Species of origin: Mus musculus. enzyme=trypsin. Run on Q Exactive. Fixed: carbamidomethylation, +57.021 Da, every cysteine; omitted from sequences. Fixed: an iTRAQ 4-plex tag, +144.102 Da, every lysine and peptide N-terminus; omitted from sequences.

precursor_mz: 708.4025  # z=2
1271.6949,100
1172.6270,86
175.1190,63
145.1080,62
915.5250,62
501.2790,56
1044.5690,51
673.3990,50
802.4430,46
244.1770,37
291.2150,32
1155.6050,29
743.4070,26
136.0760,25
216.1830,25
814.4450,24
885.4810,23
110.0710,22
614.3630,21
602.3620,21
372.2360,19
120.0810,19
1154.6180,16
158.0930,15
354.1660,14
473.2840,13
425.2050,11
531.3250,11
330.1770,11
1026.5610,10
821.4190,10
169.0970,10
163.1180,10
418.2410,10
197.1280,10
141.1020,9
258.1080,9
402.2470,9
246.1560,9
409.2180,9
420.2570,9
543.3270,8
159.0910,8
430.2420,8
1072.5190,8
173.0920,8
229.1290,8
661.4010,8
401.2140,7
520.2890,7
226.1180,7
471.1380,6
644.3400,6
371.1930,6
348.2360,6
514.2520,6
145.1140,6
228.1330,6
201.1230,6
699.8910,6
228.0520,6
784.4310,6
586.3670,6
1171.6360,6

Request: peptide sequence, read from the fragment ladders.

The precursor has m/z 708.4025 and charge 2+, which gives a neutral mass of 1414.790 Da.

y-ion series, C-terminus onward, starting at 19.018 (water plus a proton):
y1 175.1190: +156.1012 = R
y2 246.1560: +71.0370 = A
y4 418.2410: +172.0850 = a gap, perhaps A + T
y5 531.3250: +113.0840 = L/I
y6 602.3620: +71.0370 = A
y7 673.3990: +71.0370 = A
y8 802.4430: +129.0440 = E
y9 915.5250: +113.0820 = L/I
y10 1044.5690: +129.0440 = E
y11 1172.6270: +128.0580 = Q
What is left from the last y ion to MH+: 243.17 = V with the terminal +144.10

The b-ion series, read from the N-terminus, with a start of 1.007 (one proton):
b1 244.1770: +243.1697 = V with the terminal +144.10
b2 372.2360: +128.0590 = Q
b3 501.2790: +129.0430 = E
b4 614.3630: +113.0840 = L/I
b5 743.4070: +129.0440 = E
b6 814.4450: +71.0380 = A
b7 885.4810: +71.0360 = A

Putting the steps together: VQELEAAL[172.0850]AR. This is not a full sequence. L stands for leucine or isoleucine, which have the same mass.

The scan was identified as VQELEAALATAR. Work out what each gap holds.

172.0850 = AT (calculated 172.085)
Peptide mass: 1414.790 Da (calculated).

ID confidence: very strong
Annotation: [(145.1080, "tag ion"), (158.0930, "y1-NH3"), (173.0920, "internal-AT"), (175.1190, "y1"), (216.1830, "a1"), (229.1290, "y2-NH3"), (244.1770, "b1"), (246.1560, "y2"), (258.1080, "internal-QE"), (330.1770, "y3-NH3"), (371.1930, "internal-QEL"), (372.2360, "b2"), (401.2140, "y4-NH3"), (418.2410, "y4"), (473.2840, "a3"), (501.2790, "b3"), (531.3250, "y5"), (586.3670, "a4"), (602.3620, "y6"), (614.3630, "b4"), (673.3990, "y7"), (699.8910, "parent-NH3++"), (743.4070, "b5"), (784.4310, "y8-H2O"), (802.4430, "y8"), (814.4450, "b6"), (885.4810, "b7"), (915.5250, "y9"), (1026.5610, "y10-H2O"), (1044.5690, "y10"), (1154.6180, "y11-H2O"), (1155.6050, "y11-NH3"), (1172.6270, "y11")]